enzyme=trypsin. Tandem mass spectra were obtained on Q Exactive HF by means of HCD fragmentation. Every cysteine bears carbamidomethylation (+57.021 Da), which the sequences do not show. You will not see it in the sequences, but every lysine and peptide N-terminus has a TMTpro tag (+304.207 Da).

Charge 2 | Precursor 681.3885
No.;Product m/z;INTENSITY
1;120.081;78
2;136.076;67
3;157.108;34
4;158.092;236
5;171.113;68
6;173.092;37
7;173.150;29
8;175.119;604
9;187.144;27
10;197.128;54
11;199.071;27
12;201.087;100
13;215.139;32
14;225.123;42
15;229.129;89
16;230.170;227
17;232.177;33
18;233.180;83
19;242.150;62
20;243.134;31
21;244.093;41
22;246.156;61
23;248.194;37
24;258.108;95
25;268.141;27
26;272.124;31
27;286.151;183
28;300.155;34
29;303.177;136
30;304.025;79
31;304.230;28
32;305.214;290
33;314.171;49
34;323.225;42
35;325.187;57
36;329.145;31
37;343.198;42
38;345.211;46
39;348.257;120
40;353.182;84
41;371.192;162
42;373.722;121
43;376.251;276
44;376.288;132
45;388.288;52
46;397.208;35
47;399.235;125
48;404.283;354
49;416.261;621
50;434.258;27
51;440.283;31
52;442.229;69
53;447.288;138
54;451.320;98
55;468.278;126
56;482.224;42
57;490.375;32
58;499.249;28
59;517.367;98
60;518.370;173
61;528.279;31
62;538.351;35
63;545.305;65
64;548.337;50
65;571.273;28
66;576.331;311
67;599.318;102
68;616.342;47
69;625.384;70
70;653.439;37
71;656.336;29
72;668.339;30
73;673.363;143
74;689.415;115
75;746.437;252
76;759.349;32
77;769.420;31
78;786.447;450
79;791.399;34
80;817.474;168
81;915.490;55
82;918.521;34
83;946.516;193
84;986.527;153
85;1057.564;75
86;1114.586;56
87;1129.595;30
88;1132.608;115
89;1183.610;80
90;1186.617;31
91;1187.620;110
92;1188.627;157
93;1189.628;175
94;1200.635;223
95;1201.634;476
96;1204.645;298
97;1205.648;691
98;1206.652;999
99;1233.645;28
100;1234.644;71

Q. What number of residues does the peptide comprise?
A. Its length is 11 residues.

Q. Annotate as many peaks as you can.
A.
  175.119 y1
  246.156 y2
  303.177 y3
  416.261 y4
  545.305 y5
  616.342 y6
  673.363 y7
  786.447 y8
  915.490 y9
  986.527 y10
  376.251 b1
  447.288 b2
  576.331 b3
  689.415 b4
  746.437 b5
  817.474 b6
  946.516 b7
  157.108 y1-18
  158.092 y1-17
  229.129 y2-17
  286.151 y3-17
  399.235 y4-17
  528.279 y5-17
  599.318 y6-17
  656.336 y7-17
  769.420 y8-17
  348.257 a1
  548.337 a3
  918.521 a7
  242.150 int(LGA)
  258.108 int(GAE)
  300.155 int(ELG)
  314.171 int(AEL)
  371.192 int(AELG)
  305.214 whole tag

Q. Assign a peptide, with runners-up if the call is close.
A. AAELGAELGAR, probability 0.99

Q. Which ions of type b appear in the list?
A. b1, b2, b3, b4, b5, b6 and b7.